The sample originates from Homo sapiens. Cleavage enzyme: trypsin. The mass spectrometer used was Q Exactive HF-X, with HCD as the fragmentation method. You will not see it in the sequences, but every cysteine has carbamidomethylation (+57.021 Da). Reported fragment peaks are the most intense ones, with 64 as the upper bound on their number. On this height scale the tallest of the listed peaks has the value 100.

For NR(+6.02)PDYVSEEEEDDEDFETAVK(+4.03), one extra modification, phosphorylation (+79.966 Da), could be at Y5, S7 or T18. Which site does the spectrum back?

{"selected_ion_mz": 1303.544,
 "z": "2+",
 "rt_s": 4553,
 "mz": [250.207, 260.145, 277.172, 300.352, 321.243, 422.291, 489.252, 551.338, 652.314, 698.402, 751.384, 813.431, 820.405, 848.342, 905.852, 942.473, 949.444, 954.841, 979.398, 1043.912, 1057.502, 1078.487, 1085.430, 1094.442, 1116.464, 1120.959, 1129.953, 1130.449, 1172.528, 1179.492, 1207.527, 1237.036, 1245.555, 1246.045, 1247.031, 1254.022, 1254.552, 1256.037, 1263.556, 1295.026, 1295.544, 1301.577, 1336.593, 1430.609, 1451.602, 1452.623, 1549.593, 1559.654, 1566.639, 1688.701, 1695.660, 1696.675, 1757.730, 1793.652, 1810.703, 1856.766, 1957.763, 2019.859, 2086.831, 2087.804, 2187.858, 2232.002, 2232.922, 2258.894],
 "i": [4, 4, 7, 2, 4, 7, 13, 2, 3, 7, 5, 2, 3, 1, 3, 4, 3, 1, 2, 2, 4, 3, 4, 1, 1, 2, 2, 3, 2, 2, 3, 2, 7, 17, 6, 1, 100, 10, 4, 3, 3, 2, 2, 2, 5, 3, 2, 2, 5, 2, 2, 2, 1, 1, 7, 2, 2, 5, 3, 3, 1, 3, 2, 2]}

Fits S7, not Y5: b5 at 652.314 and b6 at 751.384. y4 at 422.291, y6 at 698.402 and y9 at 1057.502: consistent with S7, not with T18. The peptide is NR(+6.02)PDYVS(+79.97)EEEEDDEDFETAVK(+4.03), with the modification on S7.

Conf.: 99%
Interpreted peaks: 250.207 y2, 260.145 b2-NH3, 277.172 b2, 321.243 y3, 422.291 y4, 489.252 b4, 551.338 y5, 652.314 b5, 698.402 y6, 751.384 b6, 813.431 y7, 820.405 b7-H3PO4, 848.342 b14-H3PO4^2, 905.852 b15-H3PO4^2, 942.473 y8, 949.444 b8-H3PO4, 954.841 b15^2, 1043.912 b17-H3PO4^2, 1057.502 y9, 1078.487 b9-H3PO4, 1094.442 b18-H3PO4^2, 1116.464 y19-H3PO4^2, 1129.953 b19-H3PO4^2, 1130.449 b19-H3PO4^2 M+1, 1172.528 y10, 1179.492 b20-H3PO4^2, 1207.527 b10-H3PO4, 1254.552 parent-H3PO4^2, 1295.026 parent-NH3^2, 1301.577 y11, 1430.609 y12, 1451.602 b12-H3PO4, 1549.593 b12, 1559.654 y13, 1566.639 b13-H3PO4, 1688.701 y14, 1695.660 b14-H3PO4, 1696.675 b14-H3PO4 M+1, 1757.730 y15-H3PO4, 1793.652 b14, 1810.703 b15-H3PO4, 1957.763 b16-H3PO4, 2019.859 y17-H3PO4, 2086.831 b17-H3PO4, 2187.858 b18-H3PO4, 2258.894 b19-H3PO4